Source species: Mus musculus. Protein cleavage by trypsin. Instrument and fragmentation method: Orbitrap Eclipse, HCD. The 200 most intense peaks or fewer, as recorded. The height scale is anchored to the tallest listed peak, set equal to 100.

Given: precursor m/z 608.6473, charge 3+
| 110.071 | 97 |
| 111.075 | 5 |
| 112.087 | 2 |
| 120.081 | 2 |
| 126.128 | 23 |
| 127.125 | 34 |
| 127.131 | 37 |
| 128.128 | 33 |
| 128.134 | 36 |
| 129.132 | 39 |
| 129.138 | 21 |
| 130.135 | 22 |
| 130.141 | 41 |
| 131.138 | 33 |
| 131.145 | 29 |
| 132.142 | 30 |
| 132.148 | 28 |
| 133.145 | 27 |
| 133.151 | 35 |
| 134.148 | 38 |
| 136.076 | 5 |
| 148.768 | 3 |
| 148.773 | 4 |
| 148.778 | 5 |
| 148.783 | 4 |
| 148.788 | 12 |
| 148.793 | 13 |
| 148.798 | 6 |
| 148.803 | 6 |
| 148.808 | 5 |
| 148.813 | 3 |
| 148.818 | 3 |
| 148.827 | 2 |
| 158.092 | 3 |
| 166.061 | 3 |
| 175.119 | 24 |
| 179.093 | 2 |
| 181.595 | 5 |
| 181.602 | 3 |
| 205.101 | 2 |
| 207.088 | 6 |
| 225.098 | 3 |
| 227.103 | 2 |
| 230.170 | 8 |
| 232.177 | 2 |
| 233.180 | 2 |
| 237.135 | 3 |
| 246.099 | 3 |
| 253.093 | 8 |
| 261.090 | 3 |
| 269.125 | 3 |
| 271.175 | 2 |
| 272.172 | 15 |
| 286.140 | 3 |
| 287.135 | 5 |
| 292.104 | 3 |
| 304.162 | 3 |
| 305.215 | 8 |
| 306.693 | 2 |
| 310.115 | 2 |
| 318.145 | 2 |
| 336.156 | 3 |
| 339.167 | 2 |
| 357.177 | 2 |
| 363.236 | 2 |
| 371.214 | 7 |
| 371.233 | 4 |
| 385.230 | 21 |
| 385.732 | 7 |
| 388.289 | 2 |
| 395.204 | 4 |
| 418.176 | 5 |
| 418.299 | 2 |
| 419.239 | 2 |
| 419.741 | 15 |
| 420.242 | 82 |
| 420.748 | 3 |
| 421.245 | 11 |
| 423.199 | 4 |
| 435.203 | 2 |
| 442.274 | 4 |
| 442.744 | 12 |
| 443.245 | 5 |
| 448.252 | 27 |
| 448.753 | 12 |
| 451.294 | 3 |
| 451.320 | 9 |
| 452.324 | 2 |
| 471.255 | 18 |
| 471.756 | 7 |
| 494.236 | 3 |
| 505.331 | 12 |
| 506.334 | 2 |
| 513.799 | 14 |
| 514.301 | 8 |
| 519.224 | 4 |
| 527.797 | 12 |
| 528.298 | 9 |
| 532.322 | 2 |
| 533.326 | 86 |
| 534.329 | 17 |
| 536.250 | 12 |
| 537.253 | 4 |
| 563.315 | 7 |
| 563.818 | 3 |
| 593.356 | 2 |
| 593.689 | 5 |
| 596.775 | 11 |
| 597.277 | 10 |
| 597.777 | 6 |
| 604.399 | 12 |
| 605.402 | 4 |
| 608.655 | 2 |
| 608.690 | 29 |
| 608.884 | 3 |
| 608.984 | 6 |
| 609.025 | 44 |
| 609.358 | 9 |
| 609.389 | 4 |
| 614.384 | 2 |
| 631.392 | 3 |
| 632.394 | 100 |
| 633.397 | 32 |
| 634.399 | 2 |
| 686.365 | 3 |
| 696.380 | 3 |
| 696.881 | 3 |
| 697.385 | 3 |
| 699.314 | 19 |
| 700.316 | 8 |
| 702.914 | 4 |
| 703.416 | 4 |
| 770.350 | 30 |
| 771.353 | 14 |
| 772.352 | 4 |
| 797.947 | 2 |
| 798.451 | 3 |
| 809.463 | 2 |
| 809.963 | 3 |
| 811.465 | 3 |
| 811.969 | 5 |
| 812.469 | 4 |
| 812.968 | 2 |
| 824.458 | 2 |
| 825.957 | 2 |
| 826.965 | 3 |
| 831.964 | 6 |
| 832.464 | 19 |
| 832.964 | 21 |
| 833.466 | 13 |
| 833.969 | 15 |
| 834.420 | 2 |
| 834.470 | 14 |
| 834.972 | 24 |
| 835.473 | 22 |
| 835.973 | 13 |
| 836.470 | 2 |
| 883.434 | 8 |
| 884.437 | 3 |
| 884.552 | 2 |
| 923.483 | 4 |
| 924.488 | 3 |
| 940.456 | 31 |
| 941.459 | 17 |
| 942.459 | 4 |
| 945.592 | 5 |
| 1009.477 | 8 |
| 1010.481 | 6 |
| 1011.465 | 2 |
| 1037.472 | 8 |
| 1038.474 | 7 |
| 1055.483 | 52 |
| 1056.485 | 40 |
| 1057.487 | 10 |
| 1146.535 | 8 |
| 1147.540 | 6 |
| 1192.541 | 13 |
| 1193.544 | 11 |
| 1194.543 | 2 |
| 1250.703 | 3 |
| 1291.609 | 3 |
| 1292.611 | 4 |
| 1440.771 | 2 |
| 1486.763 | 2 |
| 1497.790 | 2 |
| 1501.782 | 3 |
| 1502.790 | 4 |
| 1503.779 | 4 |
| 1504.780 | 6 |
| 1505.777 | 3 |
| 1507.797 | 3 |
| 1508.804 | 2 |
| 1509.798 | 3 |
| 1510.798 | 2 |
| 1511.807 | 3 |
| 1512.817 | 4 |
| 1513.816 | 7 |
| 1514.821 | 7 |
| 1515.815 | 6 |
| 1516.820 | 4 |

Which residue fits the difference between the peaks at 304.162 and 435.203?
For a gap of 131.041, the match is methionine (M), with residue mass 131.040.

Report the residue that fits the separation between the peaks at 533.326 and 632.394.
The step is 99.068; valine (V) has residue mass 99.068 and matches it.

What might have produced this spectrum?
[TMTpro]-DIVHS[Formyl]GLAYTMER
Match probability: 0.90
Next best: none close

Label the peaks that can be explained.
y1: 175.119
y2: 304.162
y3: 435.203
y4: 536.250
y5: 699.314
y6: 770.350
y7: 883.434
y8: 940.456
y9: 1055.483
y10: 1192.541
y10^2: 596.775
y11: 1291.609
b1: 420.242
b2: 533.326
b3: 632.394
b4^2: 385.230
b5^2: 442.744
b6^2: 471.255
b7^2: 527.797
b8^2: 563.315
y1-NH3: 158.092
y2-NH3: 287.135
y3-NH3: 418.176
y4-NH3: 519.224
y9-H2O: 1037.472
b3-H2O: 614.384
b6-H2O: 923.483
b10-H2O^2: 686.365
a2: 505.331
a3: 604.399
parent^3: 608.655
internal HS[Formyl]-CO: 225.098
internal VH: 237.135
internal HS[Formyl]: 253.093
internal ME: 261.090
internal S[Formyl]GL: 286.140
internal HS[Formyl]G-H2O: 292.104
internal HS[Formyl]G: 310.115
internal AYT-H2O: 318.145
internal AYT: 336.156
internal S[Formyl]GLA: 357.177
internal HS[Formyl]GL: 423.199
imm(H): 110.071
imm(R-NH3): 112.087
imm(Y): 136.076
whole tag: 305.215
tag reporter: 126.128
tag reporter: 127.125
tag reporter: 127.131
tag reporter: 128.128
tag reporter: 128.134
tag reporter: 129.132
tag reporter: 129.138
tag reporter: 130.135
tag reporter: 130.141
tag reporter: 131.138
tag reporter: 131.145
tag reporter: 132.142
tag reporter: 132.148
tag reporter: 133.145
tag reporter: 133.151
tag reporter: 134.148
imm(H) 13C: 111.075
b4^2 13C: 385.732
b1 13C: 421.245
b5^2 13C: 443.245
b6^2 13C: 471.756
a2 13C: 506.334
b7^2 13C: 528.298
b2 13C: 534.329
y4 13C: 537.253
b8^2 13C: 563.818
y10^2 13C: 597.277
y10^2 13C2: 597.777
a3 13C: 605.402
b3 13C: 633.397
b3 13C2: 634.399
y5 13C: 700.316
y6 13C: 771.353
y6 13C2: 772.352
y7 13C: 884.437
b6-H2O 13C: 924.488
y8 13C: 941.459
y8 13C2: 942.459
y9-H2O 13C: 1038.474
y9 13C: 1056.485
y9 13C2: 1057.487
y10 13C: 1193.544
y10 13C2: 1194.543
y11 13C: 1292.611

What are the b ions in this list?
b1, b2, b3, b4, b5, b6, b7 and b8.

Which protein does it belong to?
Glutamate dehydrogenase 1, mitochondrial (Glud1, P26443), residues 504 to 516.

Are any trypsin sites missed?
Count: 0.